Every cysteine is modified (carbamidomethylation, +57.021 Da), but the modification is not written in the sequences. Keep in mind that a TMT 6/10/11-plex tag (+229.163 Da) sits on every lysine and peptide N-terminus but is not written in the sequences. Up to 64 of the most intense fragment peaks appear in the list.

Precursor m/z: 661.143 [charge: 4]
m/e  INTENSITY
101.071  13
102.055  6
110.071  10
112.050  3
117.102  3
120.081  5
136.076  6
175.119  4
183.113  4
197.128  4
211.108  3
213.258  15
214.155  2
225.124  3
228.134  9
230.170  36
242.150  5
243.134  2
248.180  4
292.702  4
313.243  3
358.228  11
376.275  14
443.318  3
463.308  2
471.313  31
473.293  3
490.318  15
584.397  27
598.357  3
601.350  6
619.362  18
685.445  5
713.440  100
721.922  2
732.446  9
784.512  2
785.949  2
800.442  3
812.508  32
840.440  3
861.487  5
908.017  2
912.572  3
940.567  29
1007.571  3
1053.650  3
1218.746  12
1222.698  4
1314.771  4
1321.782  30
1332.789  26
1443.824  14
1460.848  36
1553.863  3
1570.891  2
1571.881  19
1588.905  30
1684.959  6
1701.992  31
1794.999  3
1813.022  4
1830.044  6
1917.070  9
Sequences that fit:
- QLLEVQLQQNKELENK (prob. 0.99)
Theoretical neutral mass: 2640.5419 Da
Explained intensity: 82%
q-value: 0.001
Protein: Golgin subfamily B member 1 (GOLGB1, Q14789)
Protein positions: 2553-2568
Organism: Homo sapiens
Assigned peaks: 101.071 imm(Q), 102.055 imm(E), 214.155 int QL-CO, 225.124 int LE-H2O, 228.134 int VQ, 230.170 tag ion, 242.150 int QL, 243.134 int LE, 358.228 b1, 376.275 y1, 443.318 a2, 471.313 b2, 473.293 y2-NH3, 490.318 y2, 584.397 b3, 601.350 y3-H2O, 619.362 y3, 685.445 a4, 713.440 b4, 721.922 y8-H2O 2+, 732.446 y4, 784.512 a5, 785.949 y9-H2O 2+, 812.508 b5, 861.487 y5, 912.572 a6, 940.567 b6, 1053.650 b7, 1218.746 y6, 1314.771 y7-H2O, 1332.789 y7, 1443.824 y8-NH3, 1460.848 y8, 1570.891 y9-H2O, 1571.881 y9-NH3, 1588.905 y9, 1684.959 y10-NH3, 1701.992 y10, 1813.022 y11-NH3, 1830.044 y11

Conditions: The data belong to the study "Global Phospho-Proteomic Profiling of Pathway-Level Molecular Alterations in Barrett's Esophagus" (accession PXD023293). Sample source (organism): Homo sapiens. Sample details: material: esophageal biopsy; multiplexed: Barrett's esophagus, paired adjacent normal and non-Barrett's control biopsies. The protease here was trypsin. The measurements were made on Q Exactive HF-X. Fragments with a clear isotope pattern were recalculated as singly charged ions.